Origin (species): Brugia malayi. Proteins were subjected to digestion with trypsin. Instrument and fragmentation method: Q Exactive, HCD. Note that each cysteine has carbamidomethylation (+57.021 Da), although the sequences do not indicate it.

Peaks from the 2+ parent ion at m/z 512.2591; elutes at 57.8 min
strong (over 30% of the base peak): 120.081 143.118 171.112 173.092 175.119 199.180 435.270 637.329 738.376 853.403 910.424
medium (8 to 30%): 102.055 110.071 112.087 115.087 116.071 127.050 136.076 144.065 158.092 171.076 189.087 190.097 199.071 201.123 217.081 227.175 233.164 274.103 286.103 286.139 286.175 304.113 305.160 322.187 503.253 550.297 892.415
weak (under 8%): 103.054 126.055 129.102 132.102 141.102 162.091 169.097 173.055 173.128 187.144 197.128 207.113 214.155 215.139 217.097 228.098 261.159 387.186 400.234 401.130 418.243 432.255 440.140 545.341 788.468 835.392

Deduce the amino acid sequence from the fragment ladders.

The precursor appears at m/z 512.2591 with charge 2+; its neutral mass is 1022.504 Da.

The y ladder begins at 19.018 (water plus a proton) and is read from the C-terminus:
y1 175.119: +156.101 = R
y2 322.187: +147.068 = F
y3 435.270: +113.083 = L/I
y4 550.297: +115.027 = D
y5 637.329: +87.032 = S
y6 738.376: +101.047 = T
y7 853.403: +115.027 = D
y8 910.424: +57.021 = G
The whole peptide (MH+) lies 113.09 above the last y ion, matching L/I

The b-ion series, read from the N-terminus, with a start of 1.007 (one proton):
b2 171.112: +170.105 = possibly A + V, or G + L/I
b3 286.139: +115.027 = D
b4 387.186: +101.047 = T

The assignment is LGDTSDLFR, and calculation gives its mass as 1022.503 Da. The steps do not tell L from I, so the letters chosen there are not shown by the ladders.

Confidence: 0.99
Interpreted peaks:
mz,ion
910.424,y8
120.081,Imm-F
175.119,y1
435.270,y3
738.376,y6
853.403,y7
637.329,y5
171.112,b2
143.118,a2
305.160,y2-NH3
158.092,y1-NH3
550.297,y4
286.139,b3
217.081,internal DT
322.187,y2
189.087,internal TS
892.415,y8-H2O
171.076,internal TS-H2O
286.103,internal DTS-H2O
233.164,internal LF-CO
304.113,internal DTS
274.103,internal GDT
199.071,internal DT-H2O
503.253,parent-H2O^2
112.087,Imm-R-NH3
418.243,y3-NH3
387.186,b4
261.159,internal LF
173.055,internal GD
835.392,y7-H2O